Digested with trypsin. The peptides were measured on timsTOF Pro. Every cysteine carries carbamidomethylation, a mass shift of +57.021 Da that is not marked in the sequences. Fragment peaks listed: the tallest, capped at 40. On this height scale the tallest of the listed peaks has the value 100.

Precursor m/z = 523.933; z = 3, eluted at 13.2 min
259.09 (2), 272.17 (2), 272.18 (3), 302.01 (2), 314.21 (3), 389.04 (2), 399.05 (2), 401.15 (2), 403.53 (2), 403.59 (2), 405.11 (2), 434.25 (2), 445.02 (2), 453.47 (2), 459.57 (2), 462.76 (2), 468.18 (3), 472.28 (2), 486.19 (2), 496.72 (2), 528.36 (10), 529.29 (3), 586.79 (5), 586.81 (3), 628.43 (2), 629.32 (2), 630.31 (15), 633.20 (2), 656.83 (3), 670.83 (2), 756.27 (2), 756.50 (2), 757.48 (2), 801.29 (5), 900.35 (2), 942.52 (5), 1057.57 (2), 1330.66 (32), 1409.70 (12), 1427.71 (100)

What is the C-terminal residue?
That is arginine (R).

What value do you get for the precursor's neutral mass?
1568.777 Da, the result of (m/z minus 1.00728) times 3.

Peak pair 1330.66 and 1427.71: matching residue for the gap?
Observed difference: 97.05. Matching residue: proline (P). Residue mass: 97.05.

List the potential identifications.
#1 AAPASDDGEEVKKPR - 99%

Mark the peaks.
int. EE = 259.09; y2 = 272.18; y5++ = 314.21; y7-H2O++ = 434.25; y8-H2O++ = 462.76; y4 = 528.36; y9++ = 529.29; y10++ = 586.79; y11++ = 630.31; y12-H2O++ = 656.83; y8 = 942.52; y9 = 1057.57; y12 = 1330.66; y13-H2O = 1409.70; y13 = 1427.71

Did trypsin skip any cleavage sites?
The sequence shows 1: after K12.

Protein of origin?
DUF4167 domain-containing protein (CCNA_00920, A0A0H3C6N5), residues 333 to 347.